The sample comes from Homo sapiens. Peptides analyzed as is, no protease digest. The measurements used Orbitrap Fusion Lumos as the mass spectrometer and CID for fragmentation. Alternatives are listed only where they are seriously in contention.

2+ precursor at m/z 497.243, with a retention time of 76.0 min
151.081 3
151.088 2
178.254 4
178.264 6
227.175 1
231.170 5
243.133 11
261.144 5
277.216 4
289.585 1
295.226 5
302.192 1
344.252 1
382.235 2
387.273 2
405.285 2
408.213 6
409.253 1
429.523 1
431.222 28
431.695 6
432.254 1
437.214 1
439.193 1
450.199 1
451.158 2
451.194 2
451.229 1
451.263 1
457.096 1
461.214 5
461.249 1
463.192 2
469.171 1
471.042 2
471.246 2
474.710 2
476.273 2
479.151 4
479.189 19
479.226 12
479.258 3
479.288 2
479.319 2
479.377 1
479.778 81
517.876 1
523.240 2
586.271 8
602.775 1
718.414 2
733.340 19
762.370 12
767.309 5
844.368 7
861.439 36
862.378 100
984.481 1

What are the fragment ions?
mz,ion
261.144,y2 +EL
408.213,y3 +F
523.240,y4 +D
767.309,y6 +DE
227.175,b2 +II
471.246,b4 +DE
586.271,b5 +D
733.340,b6 +F
862.378,b7 +E
243.133,y2-H2O
844.368,b7-H2O

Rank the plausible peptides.
1) IIDEDFEL: 85%
2) ILDEDFEI: 15%